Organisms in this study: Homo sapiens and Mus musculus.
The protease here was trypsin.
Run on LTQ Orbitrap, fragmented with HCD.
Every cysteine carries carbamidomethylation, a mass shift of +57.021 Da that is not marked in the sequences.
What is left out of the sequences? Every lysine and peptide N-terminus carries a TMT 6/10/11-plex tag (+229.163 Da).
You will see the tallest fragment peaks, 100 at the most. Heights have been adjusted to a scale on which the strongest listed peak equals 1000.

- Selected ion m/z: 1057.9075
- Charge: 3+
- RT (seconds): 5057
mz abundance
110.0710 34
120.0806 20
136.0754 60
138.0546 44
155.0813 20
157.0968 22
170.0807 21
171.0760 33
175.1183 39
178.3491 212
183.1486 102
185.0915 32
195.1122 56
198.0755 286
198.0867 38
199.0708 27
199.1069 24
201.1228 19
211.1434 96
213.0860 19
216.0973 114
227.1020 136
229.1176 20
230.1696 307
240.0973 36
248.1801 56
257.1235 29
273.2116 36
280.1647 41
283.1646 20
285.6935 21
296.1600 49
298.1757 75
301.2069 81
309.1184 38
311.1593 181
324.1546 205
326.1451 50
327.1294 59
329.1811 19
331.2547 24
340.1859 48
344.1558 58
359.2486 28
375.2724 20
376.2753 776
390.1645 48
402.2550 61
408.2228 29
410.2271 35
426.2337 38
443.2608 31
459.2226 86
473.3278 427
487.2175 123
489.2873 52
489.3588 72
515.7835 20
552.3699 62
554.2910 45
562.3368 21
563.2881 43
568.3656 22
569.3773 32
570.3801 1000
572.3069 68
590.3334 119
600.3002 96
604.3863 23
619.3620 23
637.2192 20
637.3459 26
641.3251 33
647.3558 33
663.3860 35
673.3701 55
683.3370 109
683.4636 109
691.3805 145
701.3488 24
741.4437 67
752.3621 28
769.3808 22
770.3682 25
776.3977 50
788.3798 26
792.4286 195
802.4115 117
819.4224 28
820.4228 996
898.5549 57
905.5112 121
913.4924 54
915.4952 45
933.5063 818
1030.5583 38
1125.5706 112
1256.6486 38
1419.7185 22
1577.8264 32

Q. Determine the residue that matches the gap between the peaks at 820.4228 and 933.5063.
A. Between the peaks lies a gap of 113.0835, matching leucine or isoleucine (L/I), for which the residue mass is 113.0841.

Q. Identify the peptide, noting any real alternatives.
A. ATSTTELPPEYLTSPLSQQSQLPPK
Confidence: 0.99
Competing matches: none

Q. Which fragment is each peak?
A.
* 570.38 = y3
* 820.42 = b6
* 933.51 = b7
* 376.28 = y1
* 473.33 = y2
* 230.17 = cleaved tag
* 324.15 = PPE internal
* 792.43 = a6
* 691.38 = b5
* 227.10 = PE internal
* 487.22 = PPEY internal
* 905.51 = a7
* 590.33 = b4
* 802.41 = b6-H2O
* 216.10 = SQ internal
* 683.46 = y4
* 183.15 = LP-CO internal
* 600.30 = PPEYL internal
* 211.14 = LP internal
* 301.21 = b1
* 298.18 = SPL internal
* 552.37 = y3-H2O
* 402.26 = b2
* 136.08 = imm(Y)
* 344.16 = SQQ internal
* 898.55 = y6
* 195.11 = PP internal
* 673.37 = b5-H2O
* 489.29 = b3
* 326.15 = SQQ-H2O internal
* 390.16 = PEY internal
* 340.19 = ELP internal
* 554.29 = PLSQQ internal
* 915.50 = b7-H2O
* 280.16 = SPL-H2O internal
* 1030.56 = b8
* 198.09 = SQ-H2O internal
* 1256.65 = b10
* 426.23 = PLSQ internal
* 273.21 = a1
* 663.39 = a5
* 641.33 = PLSQQS internal
* 185.09 = SP internal
* 257.12 = QQ internal
* 359.25 = y1-NH3
* 199.11 = PE-CO internal
* 701.35 = PPEYLT internal
* 157.10 = SP-CO internal
* 1419.72 = b11
* 562.34 = a4
* 285.69 = y3 2+
* 201.12 = LS internal
* 329.18 = LSQ internal

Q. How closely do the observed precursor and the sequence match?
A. Theory gives m/z 1057.9112; the error is then -3.5 ppm.

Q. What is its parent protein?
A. Hepatocyte growth factor-regulated tyrosine kinase substrate (HGS, O14964, Homo sapiens), residues 227 to 251.